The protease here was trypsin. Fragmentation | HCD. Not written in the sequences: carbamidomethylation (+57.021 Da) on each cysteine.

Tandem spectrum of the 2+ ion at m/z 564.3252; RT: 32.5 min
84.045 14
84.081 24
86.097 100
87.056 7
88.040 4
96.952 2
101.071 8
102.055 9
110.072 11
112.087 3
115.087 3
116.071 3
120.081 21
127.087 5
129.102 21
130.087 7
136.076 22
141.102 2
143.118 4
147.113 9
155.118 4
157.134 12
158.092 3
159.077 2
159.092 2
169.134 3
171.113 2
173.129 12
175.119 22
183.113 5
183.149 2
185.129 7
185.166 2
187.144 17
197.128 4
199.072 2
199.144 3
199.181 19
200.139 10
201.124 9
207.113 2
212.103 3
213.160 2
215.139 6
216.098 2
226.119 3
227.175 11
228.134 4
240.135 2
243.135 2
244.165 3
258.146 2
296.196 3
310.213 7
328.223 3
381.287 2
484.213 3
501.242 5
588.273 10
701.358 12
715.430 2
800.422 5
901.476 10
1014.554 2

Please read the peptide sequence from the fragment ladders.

With a charge of 2+, the precursor at m/z 564.3252 amounts to 1126.636 Da as a neutral molecule.

From the C-terminus, the y series, with water plus one proton (19.018) as its origin:
y1 175.119: +156.101 = R
y(n) 501.242: +326.123 = a mass that would fit Y + Y
y(n) 588.273: +87.031 = S
y(n) 701.358: +113.085 = L/I
y(n) 800.422: +99.064 = V
y(n) 901.476: +101.054 = T
y(n) 1014.554: +113.078 = L/I
Step from the final y ion to the whole peptide (MH+): 113.09 = L/I

The b-ion series, read from the N-terminus, with a start of 1.007 (one proton):
b2 227.175: +226.168 = a mass that would fit L/I + L/I
b3 328.223: +101.048 = T

So far the sequence reads LLTVLS[gap 326.123]R, with masses in place of the unread parts. Read L as L or I.

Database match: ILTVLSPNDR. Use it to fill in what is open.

PND accounts for the 326.123 gap (calc. 326.123).
Total: 1126.635 Da calculated, 1126.636 Da from the precursor.

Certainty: 99%
Peak assignments:
86.097 imm L/I
87.056 imm N
88.040 imm D
112.087 imm R-NH3
158.092 y1-NH3+
173.129 internal TV-CO
175.119 y1+
183.113 internal TV-H2O
185.166 internal VL-CO
187.144 internal LT-CO
197.128 internal LT-H2O
199.181 a2+
201.124 internal TV
212.103 internal PN
213.160 internal VL
215.139 internal LT
227.175 b2+
310.213 b3-H2O+
328.223 b3+
484.213 y4-NH3+
501.242 y4+
588.273 y5+
701.358 y6+
800.422 y7+
901.476 y8+
1014.554 y9+